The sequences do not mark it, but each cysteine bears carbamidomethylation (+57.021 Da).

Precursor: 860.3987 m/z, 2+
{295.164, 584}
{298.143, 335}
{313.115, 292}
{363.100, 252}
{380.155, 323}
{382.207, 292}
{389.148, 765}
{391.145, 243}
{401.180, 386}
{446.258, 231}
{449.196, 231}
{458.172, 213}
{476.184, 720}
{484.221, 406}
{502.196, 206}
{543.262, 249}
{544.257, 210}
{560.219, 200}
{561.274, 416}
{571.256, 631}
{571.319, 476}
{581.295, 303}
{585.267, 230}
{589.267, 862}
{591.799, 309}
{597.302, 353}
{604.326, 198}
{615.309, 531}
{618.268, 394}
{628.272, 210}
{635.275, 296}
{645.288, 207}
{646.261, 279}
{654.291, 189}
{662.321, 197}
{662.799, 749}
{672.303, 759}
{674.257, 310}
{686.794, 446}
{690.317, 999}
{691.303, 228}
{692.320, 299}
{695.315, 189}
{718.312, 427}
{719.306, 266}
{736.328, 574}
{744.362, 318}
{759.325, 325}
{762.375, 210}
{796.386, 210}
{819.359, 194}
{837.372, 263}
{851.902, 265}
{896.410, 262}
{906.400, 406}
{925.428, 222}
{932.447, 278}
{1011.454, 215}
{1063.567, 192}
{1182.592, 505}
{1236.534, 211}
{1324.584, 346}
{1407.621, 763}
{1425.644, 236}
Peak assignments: 295.164: y2 +LY, 581.295: y5 +NAT, 796.386: y7 +SQ, 389.148: b3 +LCD, 476.184: b4 +S, 589.267: b5 +L, 690.317: b6 +T, 1011.454: b9 +SFS, 1324.584: b12 +QNA, 1425.644: b13 +T, 692.320: y6-17, 925.428: y8-18, 458.172: b4-18, 571.256: b5-18, 672.303: b6-18, 759.325: b7-18, 906.400: b8-18, 1236.534: b11-17, 1407.621: b13-18, 561.274: a5, 662.321: a6, 851.902: p-17^2, 363.100: int. CDS, 401.180: int. SQNA
Possible identities:
1. LCDSLTSFSQNATLY [0.99]
Modified residues: only the fixed ones | Monoisotopic mass: 1718.7822 Da | Precursor error: +0.4 ppm | Matched intensity: 46% | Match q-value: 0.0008 | Protein match: Gem-associated protein 4 (GEMIN4, P57678) | Position in protein: 348-362 | Species: Homo sapiens | Measured neutral mass: 1718.783 Da | Cleavage: one end was not made by the enzyme

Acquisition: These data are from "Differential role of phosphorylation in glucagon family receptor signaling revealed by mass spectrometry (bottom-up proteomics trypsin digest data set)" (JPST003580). The biological source of the sample is Homo sapiens. Sample conditions: strain: FreeStyle 293-F; material: cells; treatment: vehicle (DMSO); time: 10 min. enzyme=trypsin.